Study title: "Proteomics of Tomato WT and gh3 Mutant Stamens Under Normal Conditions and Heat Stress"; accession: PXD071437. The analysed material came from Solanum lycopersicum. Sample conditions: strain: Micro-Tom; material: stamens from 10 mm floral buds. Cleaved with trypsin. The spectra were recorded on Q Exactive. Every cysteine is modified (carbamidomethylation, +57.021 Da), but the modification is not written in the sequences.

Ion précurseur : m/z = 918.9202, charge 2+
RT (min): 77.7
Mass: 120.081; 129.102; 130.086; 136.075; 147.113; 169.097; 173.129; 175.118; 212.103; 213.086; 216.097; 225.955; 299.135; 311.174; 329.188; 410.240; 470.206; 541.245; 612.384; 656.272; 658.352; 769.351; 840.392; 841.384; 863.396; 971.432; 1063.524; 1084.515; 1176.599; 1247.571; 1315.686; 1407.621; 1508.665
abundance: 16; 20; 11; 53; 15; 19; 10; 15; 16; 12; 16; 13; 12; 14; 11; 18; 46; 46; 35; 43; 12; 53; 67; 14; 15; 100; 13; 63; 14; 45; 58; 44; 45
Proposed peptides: {"LSQTCYLMALDACYK": "confident"}
PTMs: only the fixed ones; Formula: C79H125N19O25S3; Monoisotopic mass: 1835.8256 Da; Mass error: +0.1 ppm; Intensity explained: 70%; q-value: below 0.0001; Taxon: Solanum lycopersicum; Measured neutral mass: 1835.826 Da
Peak labels: 147.113: y1; 470.206: y3; 541.245: y4; 656.272: y5; 769.351: y6; 840.392: y7; 971.432: y8; 1084.515: y9; 1247.571: y10; 1407.621: y11; 1508.665: y12; 129.102: y1-H2O; 130.086: y1-NH3; 311.174: b3-H2O; 173.129: a2; 216.097: internal SQ; 136.075: Y immonium